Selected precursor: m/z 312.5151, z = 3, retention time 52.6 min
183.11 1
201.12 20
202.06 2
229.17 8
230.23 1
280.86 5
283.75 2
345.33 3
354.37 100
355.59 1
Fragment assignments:
ion	m/z
y5^2	280.86
y6^2 +F	354.37
b2 +DI	229.17
y6-H2O^2	345.33
a2	201.12
Proposed sequence: DIFTGRVK, probability 0.99
Mods: none; Elemental formula: C42H70N12O12; Error: -0.2 ppm; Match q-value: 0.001; Precursor neutral mass: 934.523 Da; Residues whose order the peaks leave open: D1-I2, T4-K8

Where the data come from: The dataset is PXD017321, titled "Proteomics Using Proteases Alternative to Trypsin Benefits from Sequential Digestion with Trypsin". The sample is from Schizosaccharomyces pombe OY26. Experimental condition: strain: oy26; material: whole cell lysate; extract: in-gel digest with AspN. The proteins had been digested by Asp-N. Instrument used: LTQ Orbitrap Elite. Fragmentation used: CID. MS2 resolution: low (0.5 m/z tolerance).